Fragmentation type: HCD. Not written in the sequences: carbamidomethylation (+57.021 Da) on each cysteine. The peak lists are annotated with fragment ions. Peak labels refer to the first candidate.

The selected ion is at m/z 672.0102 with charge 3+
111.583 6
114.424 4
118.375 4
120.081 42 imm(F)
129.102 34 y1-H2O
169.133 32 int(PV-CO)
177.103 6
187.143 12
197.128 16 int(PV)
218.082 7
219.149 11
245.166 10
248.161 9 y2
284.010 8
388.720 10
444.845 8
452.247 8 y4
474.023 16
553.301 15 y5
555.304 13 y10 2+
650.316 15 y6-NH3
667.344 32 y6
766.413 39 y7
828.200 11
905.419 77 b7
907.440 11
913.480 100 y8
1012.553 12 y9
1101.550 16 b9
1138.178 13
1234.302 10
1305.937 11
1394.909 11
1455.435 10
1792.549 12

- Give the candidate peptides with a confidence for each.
    (+42.01)-IKTSCLCPVFVNTGFTK (confident, 99%)

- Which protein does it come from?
  17-beta-hydroxysteroid dehydrogenase 13 (HSD17B13, Q7Z5P4), residues 211 to 227.

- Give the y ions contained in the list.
  y2, y4, y5, y6, y7, y8, y9 and y10.

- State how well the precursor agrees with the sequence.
  The error is +1.2 ppm relative to the theoretical m/z of 672.0094.

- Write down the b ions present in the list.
  b7 and b9.